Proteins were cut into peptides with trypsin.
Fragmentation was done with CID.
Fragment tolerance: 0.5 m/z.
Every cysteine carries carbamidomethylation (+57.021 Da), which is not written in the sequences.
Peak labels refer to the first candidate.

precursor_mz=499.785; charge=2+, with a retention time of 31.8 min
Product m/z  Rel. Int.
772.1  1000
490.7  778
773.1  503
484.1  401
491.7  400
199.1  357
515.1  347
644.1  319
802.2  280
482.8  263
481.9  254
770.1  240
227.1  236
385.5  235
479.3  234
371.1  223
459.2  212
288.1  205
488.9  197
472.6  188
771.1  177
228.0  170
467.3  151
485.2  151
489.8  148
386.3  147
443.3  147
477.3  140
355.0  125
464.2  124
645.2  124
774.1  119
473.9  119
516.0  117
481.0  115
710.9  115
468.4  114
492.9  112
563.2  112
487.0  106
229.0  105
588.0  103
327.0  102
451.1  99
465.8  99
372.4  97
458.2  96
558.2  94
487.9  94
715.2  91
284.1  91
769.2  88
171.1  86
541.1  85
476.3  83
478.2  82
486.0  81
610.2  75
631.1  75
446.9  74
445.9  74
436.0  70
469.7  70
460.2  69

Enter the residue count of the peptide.
Length: 10 residues.

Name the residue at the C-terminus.
The residue is arginine (R).

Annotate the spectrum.
  371.1 y3
  458.2 y4
  515.1 y5
  644.1 y6
  715.2 y7
  772.1 y8
  443.3 y9(2+)
  227.1 b2
  284.1 b3
  355.0 b4
  484.1 b5
  541.1 b6
  610.2 b7-H2O
  199.1 a2
  490.7 precursor-H2O(2+)
  485.2 b5 13C
  516.0 y5 13C
  645.2 y6 13C
  773.1 y8 13C

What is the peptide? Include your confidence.
LLGAEGSPVR (0.99)